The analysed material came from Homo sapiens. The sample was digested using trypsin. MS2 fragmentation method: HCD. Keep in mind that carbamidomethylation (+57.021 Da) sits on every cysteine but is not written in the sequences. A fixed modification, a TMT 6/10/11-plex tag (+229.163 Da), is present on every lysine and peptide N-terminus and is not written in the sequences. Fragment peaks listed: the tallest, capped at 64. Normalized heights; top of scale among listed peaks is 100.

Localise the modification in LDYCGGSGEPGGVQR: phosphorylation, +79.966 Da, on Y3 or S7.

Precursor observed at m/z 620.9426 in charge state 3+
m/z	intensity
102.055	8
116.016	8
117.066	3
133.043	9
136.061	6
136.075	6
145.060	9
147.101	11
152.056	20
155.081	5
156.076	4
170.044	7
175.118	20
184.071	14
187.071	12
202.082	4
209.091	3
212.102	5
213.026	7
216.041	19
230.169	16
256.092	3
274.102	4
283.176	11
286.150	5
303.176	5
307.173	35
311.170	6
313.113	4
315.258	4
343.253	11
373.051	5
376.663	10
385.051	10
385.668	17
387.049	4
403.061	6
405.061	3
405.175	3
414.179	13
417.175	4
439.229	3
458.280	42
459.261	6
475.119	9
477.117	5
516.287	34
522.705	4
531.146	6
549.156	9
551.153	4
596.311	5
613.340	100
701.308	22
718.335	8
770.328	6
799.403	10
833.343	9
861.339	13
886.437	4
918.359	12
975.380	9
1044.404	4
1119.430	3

The site of modification is Y3; the peptide is LDY[Phospho]CGGSGEPGGVQR. What is seen for b3 at 701.308, b4 at 861.339 and b5 at 918.359 fits Y3 and does not fit S7.

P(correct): 99%
Fragment assignments: 175.118 is y1, 303.176 is y2, 459.261 is y4, 516.287 is y5, 613.340 is y6, 307.173 is y6 2+, 799.403 is y8, 886.437 is y9, 343.253 is b1, 458.280 is b2, 701.308 is b3, 861.339 is b4, 918.359 is b5, 975.380 is b6, 1119.430 is b8, 286.150 is y2-NH3, 596.311 is y6-NH3, 1044.404 is b7-H2O, 315.258 is a1, 833.343 is a4, 117.066 is GS-CO internal, 145.060 is GS internal, 155.081 is PG internal, 184.071 is GGS-H2O internal, 187.071 is GE internal, 202.082 is GGS internal, 212.102 is PGG internal, 256.092 is SGE-H2O internal, 274.102 is SGE internal, 311.170 is PGGV internal, 439.229 is PGGVQ internal, 102.055 is imm E, 133.043 is imm C(cam), 136.075 is imm Y, 216.041 is imm Y(ph), 230.169 is tag ion